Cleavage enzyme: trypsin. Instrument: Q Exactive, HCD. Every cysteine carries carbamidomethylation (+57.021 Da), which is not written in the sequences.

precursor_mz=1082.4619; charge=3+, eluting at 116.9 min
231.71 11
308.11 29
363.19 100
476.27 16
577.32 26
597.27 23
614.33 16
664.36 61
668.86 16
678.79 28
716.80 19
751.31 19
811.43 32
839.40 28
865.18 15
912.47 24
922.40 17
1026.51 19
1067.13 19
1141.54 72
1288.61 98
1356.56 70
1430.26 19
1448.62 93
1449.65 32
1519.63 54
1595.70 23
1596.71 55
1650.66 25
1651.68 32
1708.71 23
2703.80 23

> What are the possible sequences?
- SDGVHTIETEDGDYMFCFDNTFSTISEK	99%

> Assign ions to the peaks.
  363.19 y3
  1288.61 y11
  1448.62 y12
  1141.54 y10
  1356.56 b13
  664.36 y6
  1519.63 b14
  811.43 y7
  308.11 int FC
  678.79 b13++
  839.40 b8
  577.32 y5
  1650.66 b15
  912.47 y8
  597.27 b6
  1595.70 y13
  1708.71 y14-H2O
  751.31 b14-H2O++
  1026.51 y9
  476.27 y4